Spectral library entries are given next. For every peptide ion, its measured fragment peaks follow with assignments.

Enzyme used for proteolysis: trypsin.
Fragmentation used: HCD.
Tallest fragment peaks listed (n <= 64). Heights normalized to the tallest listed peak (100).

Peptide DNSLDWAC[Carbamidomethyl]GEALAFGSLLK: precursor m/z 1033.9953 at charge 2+
147.113	14 "y1",
159.092	26 "Imm-W",
173.128	11 "int. SL-CO",
185.056	12,
201.124	11 "int. SL",
202.083	10 "a2",
212.067	8 "b2-H2O",
230.077	60 "b2",
258.147	12 "int. GSL",
260.197	18 "y2",
274.119	11 "int. DW-CO",
282.072	11,
287.175	7,
289.116	14 "a3",
299.100	81 "b3-H2O",
300.080	9 "b3-NH3",
302.114	19 "int. DW",
316.150	14 "int. SLD",
317.110	64 "b3",
344.182	27,
347.102	11 "int. C[Carbamidomethyl]GE",
367.163	7,
371.234	7,
373.283	9 "y3",
385.171	15,
412.183	18 "b4-H2O",
413.167	8 "b4-NH3",
418.141	17 "int. AC[Carbamidomethyl]GE",
430.193	10 "b4",
442.229	7,
460.315	17 "y4",
503.228	8,
510.185	16,
517.336	59 "y5",
527.208	13 "b5-H2O",
528.196	18 "b5-NH3",
545.222	29 "b5",
571.238	11,
602.269	10,
616.269	8,
664.407	67 "y6",
668.267	10,
686.280	14,
713.285	13 "b6-H2O",
714.274	10 "b6-NH3",
731.303	25 "b6",
735.442	64 "y7",
767.294	8,
785.313	18 "b7-NH3",
788.333	7,
802.352	18,
848.527	26 "y8",
919.563	41 "y9",
988.454	10,
1049.620	10,
1105.632	69 "y11",
1249.637	12,
1265.658	99 "y12",
1318.692	11 "y13-H2O",
1336.693	100 "y13",
1522.775	35 "y14",
1523.784	36 "y14 M+1",
1637.802	51 "y15",
1639.764	13
Probability correct: 99%